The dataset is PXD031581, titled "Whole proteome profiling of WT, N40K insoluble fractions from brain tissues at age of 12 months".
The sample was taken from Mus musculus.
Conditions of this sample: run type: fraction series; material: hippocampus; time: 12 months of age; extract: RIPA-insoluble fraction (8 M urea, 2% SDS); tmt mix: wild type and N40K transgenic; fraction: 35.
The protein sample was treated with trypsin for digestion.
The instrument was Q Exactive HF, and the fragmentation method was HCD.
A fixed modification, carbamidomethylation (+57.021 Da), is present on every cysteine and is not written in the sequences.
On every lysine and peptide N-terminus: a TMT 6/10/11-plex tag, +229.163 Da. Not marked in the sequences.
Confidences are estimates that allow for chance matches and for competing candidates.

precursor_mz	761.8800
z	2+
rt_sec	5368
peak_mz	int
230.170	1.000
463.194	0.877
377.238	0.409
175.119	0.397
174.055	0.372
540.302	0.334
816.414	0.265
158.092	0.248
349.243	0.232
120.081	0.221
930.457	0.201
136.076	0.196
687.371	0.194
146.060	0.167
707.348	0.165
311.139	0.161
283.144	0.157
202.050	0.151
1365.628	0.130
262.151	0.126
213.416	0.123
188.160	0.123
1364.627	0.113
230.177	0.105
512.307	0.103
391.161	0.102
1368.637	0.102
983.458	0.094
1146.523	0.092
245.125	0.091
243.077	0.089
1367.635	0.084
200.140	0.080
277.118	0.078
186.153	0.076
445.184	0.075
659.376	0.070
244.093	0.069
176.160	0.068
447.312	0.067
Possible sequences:
  FYFENLW(diox)SR (90%)
Modified residues: dioxidation on W7 | Monoisotopic mass: 1521.7455 Da | Precursor mass error: -0.0 ppm | Share of listed intensity explained: 75% | Bond coverage: 7 of 8 | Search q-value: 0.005 | Order taken from the database: L6-W7
Peak annotations: 230.170 is intact tag | 463.194 is y(3)-NH3 | 377.238 is b(1) | 175.119 is y(1) | 540.302 is b(2) | 816.414 is b(4) | 158.092 is y(1)-NH3 | 349.243 is a(1) | 120.081 is imm. F | 930.457 is b(5) | 136.076 is imm. Y | 687.371 is b(3) | 707.348 is y(5) | 311.139 is internal YF | 283.144 is internal YF-CO | 262.151 is y(2) | 512.307 is a(2) | 391.161 is internal FEN | 983.458 is y(7) | 1146.523 is y(8) | 245.125 is y(2)-NH3 | 277.118 is internal FE | 659.376 is a(3) | 244.093 is internal EN